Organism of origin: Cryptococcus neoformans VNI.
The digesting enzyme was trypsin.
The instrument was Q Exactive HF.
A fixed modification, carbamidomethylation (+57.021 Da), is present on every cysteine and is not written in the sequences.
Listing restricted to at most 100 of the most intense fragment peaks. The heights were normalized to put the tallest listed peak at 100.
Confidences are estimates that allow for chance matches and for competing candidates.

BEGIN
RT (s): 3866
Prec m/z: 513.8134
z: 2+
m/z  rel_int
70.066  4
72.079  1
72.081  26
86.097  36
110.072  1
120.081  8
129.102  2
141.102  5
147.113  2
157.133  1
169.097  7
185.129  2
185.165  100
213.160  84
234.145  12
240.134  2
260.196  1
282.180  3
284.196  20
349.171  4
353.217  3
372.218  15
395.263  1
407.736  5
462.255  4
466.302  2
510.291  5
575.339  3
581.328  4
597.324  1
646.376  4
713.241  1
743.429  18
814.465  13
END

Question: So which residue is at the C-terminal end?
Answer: Lysine, symbol K.

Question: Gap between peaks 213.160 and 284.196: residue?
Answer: Gap of 71.036 observed, consistent with residue mass 71.037 for alanine (A).

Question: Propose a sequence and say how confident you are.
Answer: VIAPALIDSK 99%

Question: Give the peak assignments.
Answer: y1 +K 147.113, y2 +S 234.145, y3 +D 349.171, y4 +I 462.255, y5 +L 575.339, y6 +A 646.376, y7 +P 743.429, y7^2 372.218, y8 +A 814.465, y8^2 407.736, b2 +VI 213.160, b3 +A 284.196, y1-H2O 129.102, a2 185.165, internal-AP-CO 141.102, internal-IA-CO 157.133, internal-AP 169.097, internal-IA 185.129, internal-APA 240.134, internal-IAP 282.180, internal-IAPA 353.217, internal-PALI 395.263, internal-PALID 510.291, internal-PALIDS 597.324, immonium P 70.066, immonium V 72.081, immonium L/I 86.097

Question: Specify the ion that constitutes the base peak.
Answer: Ion a2 is the peak at m/z 185.165: the first 2 residues (VI), charge 1+, minus CO.